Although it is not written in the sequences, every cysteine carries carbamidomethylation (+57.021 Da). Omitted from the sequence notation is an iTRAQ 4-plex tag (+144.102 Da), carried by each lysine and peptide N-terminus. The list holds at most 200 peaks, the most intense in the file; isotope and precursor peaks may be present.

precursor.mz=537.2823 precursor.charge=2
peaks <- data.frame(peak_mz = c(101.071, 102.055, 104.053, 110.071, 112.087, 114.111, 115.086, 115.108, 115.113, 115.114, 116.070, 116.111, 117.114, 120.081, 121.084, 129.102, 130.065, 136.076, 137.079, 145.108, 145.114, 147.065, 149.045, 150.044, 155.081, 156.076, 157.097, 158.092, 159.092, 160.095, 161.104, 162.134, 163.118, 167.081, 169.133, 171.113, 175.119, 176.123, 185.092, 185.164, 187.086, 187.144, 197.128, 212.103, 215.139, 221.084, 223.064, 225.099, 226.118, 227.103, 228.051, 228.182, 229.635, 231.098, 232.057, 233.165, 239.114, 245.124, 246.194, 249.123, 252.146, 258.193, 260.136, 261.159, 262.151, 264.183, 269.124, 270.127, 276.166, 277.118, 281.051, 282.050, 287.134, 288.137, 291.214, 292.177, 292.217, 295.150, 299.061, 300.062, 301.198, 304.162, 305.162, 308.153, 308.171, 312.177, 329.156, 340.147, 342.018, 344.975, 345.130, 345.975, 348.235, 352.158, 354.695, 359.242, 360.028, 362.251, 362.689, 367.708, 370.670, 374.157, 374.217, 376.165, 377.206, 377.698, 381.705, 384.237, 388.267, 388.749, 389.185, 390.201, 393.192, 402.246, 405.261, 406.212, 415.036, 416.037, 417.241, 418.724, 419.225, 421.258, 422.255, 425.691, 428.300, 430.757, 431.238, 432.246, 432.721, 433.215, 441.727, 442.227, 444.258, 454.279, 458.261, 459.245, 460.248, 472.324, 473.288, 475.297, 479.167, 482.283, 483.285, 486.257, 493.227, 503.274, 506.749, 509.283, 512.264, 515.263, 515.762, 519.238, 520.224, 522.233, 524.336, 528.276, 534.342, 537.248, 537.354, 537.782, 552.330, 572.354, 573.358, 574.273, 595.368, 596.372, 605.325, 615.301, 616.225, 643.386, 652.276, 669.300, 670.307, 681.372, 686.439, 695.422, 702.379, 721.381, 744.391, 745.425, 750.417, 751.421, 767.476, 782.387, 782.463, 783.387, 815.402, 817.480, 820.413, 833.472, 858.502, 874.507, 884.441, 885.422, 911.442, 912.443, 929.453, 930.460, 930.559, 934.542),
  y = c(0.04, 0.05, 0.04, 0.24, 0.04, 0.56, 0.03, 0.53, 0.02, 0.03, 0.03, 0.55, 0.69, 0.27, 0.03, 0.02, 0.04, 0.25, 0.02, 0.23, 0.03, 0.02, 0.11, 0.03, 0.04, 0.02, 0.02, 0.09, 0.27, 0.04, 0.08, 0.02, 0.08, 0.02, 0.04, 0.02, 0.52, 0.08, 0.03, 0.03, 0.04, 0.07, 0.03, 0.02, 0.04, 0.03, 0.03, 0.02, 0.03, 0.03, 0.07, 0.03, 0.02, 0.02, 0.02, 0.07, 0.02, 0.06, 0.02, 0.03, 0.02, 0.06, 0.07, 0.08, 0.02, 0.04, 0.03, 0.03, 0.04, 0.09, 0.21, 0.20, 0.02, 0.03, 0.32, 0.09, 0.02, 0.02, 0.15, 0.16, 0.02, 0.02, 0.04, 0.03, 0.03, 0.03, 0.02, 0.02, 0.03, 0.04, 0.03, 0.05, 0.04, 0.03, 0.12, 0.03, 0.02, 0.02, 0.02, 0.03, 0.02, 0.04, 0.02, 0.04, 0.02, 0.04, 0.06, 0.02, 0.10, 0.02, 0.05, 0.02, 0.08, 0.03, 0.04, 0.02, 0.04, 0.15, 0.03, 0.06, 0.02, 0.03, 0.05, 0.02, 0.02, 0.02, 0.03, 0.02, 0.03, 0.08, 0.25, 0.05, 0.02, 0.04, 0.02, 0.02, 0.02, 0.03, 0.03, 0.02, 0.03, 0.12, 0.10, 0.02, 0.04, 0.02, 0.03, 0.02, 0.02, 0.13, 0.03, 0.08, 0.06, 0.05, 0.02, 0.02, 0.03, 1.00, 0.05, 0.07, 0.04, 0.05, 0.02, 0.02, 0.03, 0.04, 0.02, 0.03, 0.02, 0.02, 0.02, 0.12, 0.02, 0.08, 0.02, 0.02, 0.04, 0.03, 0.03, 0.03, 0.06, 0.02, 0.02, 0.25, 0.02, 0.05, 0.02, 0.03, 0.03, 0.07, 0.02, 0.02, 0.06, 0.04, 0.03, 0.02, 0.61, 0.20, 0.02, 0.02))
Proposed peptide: FLFEMSR
Conf.: high
Chemical formula: C47[13C]3H76N11[15N]O12S; Monoisotopic mass: 1072.5497 Da; Bond coverage: 6 of 6; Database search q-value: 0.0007; Species: Mus musculus; Precursor neutral mass: 1072.550 Da; Order not shown by the fragments: none
Fragment annotation: y1 = 175.119, y2 = 262.151, y3 = 393.192, y4 = 522.233, y5 = 669.300, y6 = 782.387, b1 = 292.177, b2 = 405.261, b3 = 552.330, b4 = 681.372, y1-NH3 = 158.092, y2-NH3 = 245.124, y3-NH3 = 376.165, y5-NH3 = 652.276, a1 = 264.183, a3 = 524.336, precursor-H2O(2+) = 528.276, int LFE = 390.201, imm(E) = 102.055, imm(M) = 104.053, imm(R-NH3) = 112.087, imm(F) = 120.081, whole tag = 145.108, tag reporter = 114.111, tag reporter = 115.108, tag reporter = 115.113, tag reporter = 115.114, tag reporter = 116.111, tag reporter = 117.114, imm(F) isotope = 121.084, y1 isotope = 176.123, y5 isotope = 670.307, y6 isotope = 783.387

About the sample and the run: Sampled organism(s): Mus musculus. Conditions of this sample: material: sperm; itraq mix: Cmtm4 knockout and wild type. Peptides were produced with trypsin as the protease. The peptides were measured on Q Exactive.